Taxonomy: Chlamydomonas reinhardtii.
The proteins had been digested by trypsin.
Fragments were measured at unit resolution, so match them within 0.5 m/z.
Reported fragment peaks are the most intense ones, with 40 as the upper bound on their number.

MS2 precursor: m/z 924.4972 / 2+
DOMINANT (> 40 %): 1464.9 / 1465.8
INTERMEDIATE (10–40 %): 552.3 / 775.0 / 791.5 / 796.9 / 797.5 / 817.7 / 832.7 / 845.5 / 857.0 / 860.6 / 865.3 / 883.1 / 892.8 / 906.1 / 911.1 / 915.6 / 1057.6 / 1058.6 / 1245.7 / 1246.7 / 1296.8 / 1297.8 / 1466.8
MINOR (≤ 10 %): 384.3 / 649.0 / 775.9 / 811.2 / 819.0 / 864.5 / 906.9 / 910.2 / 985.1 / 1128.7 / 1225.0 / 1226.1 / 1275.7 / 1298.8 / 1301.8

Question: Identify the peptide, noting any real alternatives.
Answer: SPAKPAPAAPANLDTEVAK, near certain

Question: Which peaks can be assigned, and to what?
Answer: y15 at 1464.9; y15 13C at 1465.8; y13 at 1296.8; y13 13C at 1297.8; y17(2+) at 832.7; y10 at 1057.6; b9 at 791.5; y10 13C at 1058.6; b6 at 552.3; a10 at 860.6; precursor-H2O(2+) at 915.6; y13(2+) at 649.0; b14 at 1301.8; b4 at 384.3; y11 at 1128.7